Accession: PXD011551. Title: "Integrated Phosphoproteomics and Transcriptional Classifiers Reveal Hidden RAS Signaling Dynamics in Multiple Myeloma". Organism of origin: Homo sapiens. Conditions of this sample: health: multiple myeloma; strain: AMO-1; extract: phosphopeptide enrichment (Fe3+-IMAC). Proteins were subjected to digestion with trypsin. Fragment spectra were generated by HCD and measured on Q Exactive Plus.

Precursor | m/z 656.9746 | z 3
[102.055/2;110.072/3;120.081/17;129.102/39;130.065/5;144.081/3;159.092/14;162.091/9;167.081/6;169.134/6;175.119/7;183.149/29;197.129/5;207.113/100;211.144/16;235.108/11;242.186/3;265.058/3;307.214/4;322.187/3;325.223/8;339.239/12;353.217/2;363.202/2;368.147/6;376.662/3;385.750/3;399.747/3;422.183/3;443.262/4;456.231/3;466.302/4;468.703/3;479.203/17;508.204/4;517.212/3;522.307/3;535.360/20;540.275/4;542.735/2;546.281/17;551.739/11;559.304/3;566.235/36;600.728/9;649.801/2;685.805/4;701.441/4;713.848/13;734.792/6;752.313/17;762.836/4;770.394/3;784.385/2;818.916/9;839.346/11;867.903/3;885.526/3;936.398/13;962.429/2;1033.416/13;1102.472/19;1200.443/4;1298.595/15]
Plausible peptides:
1. SFPIKPVPS[+79.9663]PSWSGSC[+57.0215]R, probability 99%
Mods: phosphorylation on S9 and carbamidomethylation on C16
Chemical formula: C85H130N23O27PS
Calculated mass: 1967.8965 Da
Precursor error: +2.8 ppm
Cleavages seen: 10 of 16
From protein: Sentrin-specific protease 1 (SENP1, Q9P0U3)
Location: 149-165
Observed mass: 1967.902 Da
Residues the ladder does not order: S1-F2, P3-I4, K5-V7, P8-S9, S15-C16
Matched peaks: imm. F = 120.081, imm. W = 159.092, int(PV-CO) = 169.134, y1 = 175.119, int(PI-CO) = 183.149, int(PV) = 197.129, a2 = 207.113, int(PI) = 211.144, b2 = 235.108, int(IK) = 242.186, int(PS[+79.9663]) = 265.058, int(KPV) = 325.223, int(PIK) = 339.239, y6-NH3^2 = 368.147, y6^2 = 376.662, y3 = 422.183, y8^2 = 468.703, y4 = 479.203, int(PIKPV) = 535.360, y10-H3PO4^2 = 551.739, y5 = 566.235, y10^2 = 600.728, y12-H3PO4^2 = 649.801, y13-H3PO4^2 = 713.848, y6 = 752.313, y13^2 = 762.836, y14-H3PO4^2 = 770.394, y15-H3PO4^2 = 818.916, y7 = 839.346, y15^2 = 867.903, y8 = 936.398, y10-H3PO4 = 1102.472, y10 = 1200.443, y12-H3PO4 = 1298.595